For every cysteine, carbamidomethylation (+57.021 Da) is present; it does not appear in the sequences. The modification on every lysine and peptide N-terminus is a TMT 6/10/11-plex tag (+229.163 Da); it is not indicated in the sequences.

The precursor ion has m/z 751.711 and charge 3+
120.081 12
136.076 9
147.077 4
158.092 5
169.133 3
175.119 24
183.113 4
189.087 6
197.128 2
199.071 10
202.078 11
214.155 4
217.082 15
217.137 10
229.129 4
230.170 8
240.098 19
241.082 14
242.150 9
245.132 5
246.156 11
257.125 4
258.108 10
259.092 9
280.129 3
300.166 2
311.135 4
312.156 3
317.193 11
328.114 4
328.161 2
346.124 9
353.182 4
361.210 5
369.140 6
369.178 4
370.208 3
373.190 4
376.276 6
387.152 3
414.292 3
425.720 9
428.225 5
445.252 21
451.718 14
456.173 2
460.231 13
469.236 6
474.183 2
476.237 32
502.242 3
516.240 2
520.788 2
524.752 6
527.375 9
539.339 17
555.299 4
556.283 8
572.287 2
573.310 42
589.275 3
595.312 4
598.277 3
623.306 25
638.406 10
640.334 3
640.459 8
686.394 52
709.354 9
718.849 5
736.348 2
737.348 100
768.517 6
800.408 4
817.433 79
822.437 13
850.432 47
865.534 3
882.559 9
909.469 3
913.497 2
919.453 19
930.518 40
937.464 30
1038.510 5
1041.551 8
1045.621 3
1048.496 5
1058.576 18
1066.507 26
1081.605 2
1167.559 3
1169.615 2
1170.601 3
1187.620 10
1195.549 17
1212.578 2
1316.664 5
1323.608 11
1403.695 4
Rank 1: MDFNLSEEQLMIQQAAR
Estimated probability: 99%
Next best: nothing close
Molecular formula: C93[13C]4H158N25[15N]O31S2
Matched intensity: 81%
Assigned peaks:
175.119 y(1)
246.156 y(2)
317.193 y(3)
445.252 y(4)
573.310 y(5)
686.394 y(6)
817.433 y(7)
930.518 y(8)
1058.576 y(9)
1187.620 y(10)
1316.664 y(11)
1403.695 y(12)
361.210 b(1)
476.237 b(2)
623.306 b(3)
737.348 b(4)
850.432 b(5)
937.464 b(6)
1066.507 b(7)
1195.549 b(8)
1323.608 b(9)
158.092 y(1)-NH3
229.129 y(2)-NH3
300.166 y(3)-NH3
428.225 y(4)-NH3
556.283 y(5)-NH3
800.408 y(7)-NH3
913.497 y(8)-NH3
1041.551 y(9)-NH3
1169.615 y(10)-H2O
1170.601 y(10)-NH3
919.453 b(6)-H2O
1048.496 b(7)-H2O
595.312 a(3)
709.354 a(4)
822.437 a(5)
909.469 a(6)
1038.510 a(7)
1167.559 a(8)
189.087 int SE-CO
199.071 int SE-H2O
214.155 int QL-CO
217.082 int SE
217.137 int LM-CO
240.098 int EQ-H2O
241.082 int EE-H2O
242.150 int QL
245.132 int LM
257.125 int QQ
258.108 int EQ
259.092 int EE
328.114 int SEE-H2O
328.161 int QQA
346.124 int SEE
369.140 int EEQ-H2O
370.208 int IQQ
373.190 int QLM
387.152 int EEQ
474.183 int SEEQ
120.081 immonium F
230.170 intact tag

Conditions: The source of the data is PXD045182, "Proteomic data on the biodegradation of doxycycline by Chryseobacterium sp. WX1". Taxonomy: Chryseobacterium sp. P567. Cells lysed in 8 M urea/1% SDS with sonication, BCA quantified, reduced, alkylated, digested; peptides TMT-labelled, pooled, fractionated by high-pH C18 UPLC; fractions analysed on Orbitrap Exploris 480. Experimental condition: strain: WX1; material: cells; time: 24 h; medium: doxycycline degradation medium. enzyme=trypsin. Fragmentation by HCD; spectra measured on Orbitrap Exploris 480.